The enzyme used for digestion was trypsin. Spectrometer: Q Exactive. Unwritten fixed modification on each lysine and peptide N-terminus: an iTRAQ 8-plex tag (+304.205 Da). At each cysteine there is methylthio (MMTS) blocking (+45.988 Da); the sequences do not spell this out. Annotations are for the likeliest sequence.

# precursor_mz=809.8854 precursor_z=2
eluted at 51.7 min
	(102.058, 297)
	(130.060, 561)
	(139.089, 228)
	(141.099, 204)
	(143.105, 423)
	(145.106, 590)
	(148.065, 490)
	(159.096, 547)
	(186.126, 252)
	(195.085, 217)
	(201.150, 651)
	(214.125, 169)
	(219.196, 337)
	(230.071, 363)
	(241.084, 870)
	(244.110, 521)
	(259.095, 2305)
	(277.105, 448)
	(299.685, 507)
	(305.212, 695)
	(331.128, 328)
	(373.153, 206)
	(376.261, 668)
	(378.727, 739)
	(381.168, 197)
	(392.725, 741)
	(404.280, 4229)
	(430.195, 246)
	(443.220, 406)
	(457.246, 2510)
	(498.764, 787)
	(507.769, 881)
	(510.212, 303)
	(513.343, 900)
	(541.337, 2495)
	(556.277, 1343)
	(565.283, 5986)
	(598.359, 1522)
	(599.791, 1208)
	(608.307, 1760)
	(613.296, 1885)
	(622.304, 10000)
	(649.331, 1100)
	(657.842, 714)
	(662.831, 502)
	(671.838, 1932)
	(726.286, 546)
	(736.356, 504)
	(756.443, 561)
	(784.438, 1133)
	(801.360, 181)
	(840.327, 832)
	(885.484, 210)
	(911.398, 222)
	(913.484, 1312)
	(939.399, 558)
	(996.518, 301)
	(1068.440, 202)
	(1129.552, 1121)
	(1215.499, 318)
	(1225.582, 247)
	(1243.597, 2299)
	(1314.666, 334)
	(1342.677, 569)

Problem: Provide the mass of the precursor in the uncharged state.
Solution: With 1.00728 as the proton mass, (m/z − 1.00728) × 2 = 1617.756 Da.

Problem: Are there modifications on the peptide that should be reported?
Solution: No modification to report.

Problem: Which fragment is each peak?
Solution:
622.304,b8 2+
565.283,b7 2+
404.280,b1
457.246,b5 2+
541.337,b2
259.095,y2-H2O
1243.597,b8
671.838,b9 2+
613.296,b8-H2O 2+
598.359,b3
556.277,b7-H2O 2+
913.484,b5
784.438,b4
1129.552,b7
513.343,a2
507.769,b6 2+
498.764,b6-H2O 2+
305.212,tag ion
1342.677,b9
756.443,a4
244.110,internal GW
736.356,b10 2+
662.831,b9-H2O 2+
277.105,y2
1314.666,a9
1215.499,y10
510.212,internal HGWE
996.518,b6-H2O
1225.582,b8-H2O
430.195,internal TDNV
885.484,a5
373.153,internal GWE
381.168,internal HGW
801.360,precursor-NH3 2+

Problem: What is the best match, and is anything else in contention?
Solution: {"VHGWETDNVEE": 0.99}

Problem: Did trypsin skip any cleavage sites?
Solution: No missed sites.